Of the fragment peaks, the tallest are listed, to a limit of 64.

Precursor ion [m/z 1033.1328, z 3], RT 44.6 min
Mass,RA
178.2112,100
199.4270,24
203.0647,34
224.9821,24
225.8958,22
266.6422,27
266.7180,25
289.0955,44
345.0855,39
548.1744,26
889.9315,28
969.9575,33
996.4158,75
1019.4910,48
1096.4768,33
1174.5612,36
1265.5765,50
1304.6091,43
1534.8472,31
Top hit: DSC(+57.02)QGDSGGPVVC(+57.02)SGKLQGIVSW(+15.99)GSGC(+57.02)AQK (35%)
Identified fragments: 203.06 (b2); 289.10 (int. C(+57.02)Q); 345.09 (b3-H2O); 548.17 (b5); 889.93 (y17²⁺); 969.96 (y18²⁺); 996.42 (y9); 1019.49 (y19²⁺); 1174.56 (y23²⁺); 1265.58 (y12)

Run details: The analysed material came from Mycolicibacterium smegmatis. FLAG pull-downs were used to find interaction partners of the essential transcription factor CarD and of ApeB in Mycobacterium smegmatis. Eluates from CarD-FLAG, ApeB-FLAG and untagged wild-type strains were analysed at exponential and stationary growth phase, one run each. Conditions of this sample: material: cells; genotype: CarD-FLAG; treatment: anhydrotetracycline induction; dose: 1 ng/mL anhydrotetracycline; time: stationary phase (24 h); medium: Middlebrook 7H9 with 0.2% glycerol and 0.05% Tween 80; extract: anti-FLAG immunoprecipitation eluate. Protein cleavage by trypsin. Peptides were fragmented with HCD and the spectra were recorded on Orbitrap Fusion Lumos.